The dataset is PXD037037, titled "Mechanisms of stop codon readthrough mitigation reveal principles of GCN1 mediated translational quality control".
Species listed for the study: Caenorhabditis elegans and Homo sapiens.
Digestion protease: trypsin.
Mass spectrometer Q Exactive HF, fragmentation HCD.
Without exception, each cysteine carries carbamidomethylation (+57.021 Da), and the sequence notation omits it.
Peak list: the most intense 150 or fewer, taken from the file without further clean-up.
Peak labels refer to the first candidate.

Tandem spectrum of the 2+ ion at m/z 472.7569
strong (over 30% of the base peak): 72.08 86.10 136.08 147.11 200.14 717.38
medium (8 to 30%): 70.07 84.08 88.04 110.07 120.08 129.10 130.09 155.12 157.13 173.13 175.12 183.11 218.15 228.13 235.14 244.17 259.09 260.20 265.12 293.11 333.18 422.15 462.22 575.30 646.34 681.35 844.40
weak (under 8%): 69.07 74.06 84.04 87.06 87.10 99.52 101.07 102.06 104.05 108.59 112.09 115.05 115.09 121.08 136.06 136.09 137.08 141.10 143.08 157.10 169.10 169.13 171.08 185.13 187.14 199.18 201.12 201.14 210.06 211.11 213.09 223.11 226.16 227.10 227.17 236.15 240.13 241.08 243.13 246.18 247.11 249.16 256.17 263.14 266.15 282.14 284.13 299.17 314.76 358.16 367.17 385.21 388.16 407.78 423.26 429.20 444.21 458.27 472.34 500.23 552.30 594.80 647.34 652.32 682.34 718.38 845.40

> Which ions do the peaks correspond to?
84.04 → Imm-E-H2O
84.08 → Imm-K-NH3
86.10 → Imm-L/I
87.06 → a1+
87.10 → Imm-L/I isotope
88.04 → Imm-D
102.06 → Imm-E
129.10 → y1-H2O+
130.09 → y1-NH3+
147.11 → y1+
200.14 → a2+
201.12 → y2-NH3+
201.14 → a2+ isotope
211.11 → b2-NH3+
218.15 → y2+
228.13 → b2+
256.17 → internal LAA
282.14 → b3-NH3+
299.17 → b3+
333.18 → y3+
358.16 → internal LED
429.20 → internal ALED
444.21 → y4-H2O+
462.22 → y4+
575.30 → y5+
646.34 → y6+
647.34 → y6+ isotope
717.38 → y7+
718.38 → y7+ isotope

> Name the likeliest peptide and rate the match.
NLAALEDAK - very strong, 99%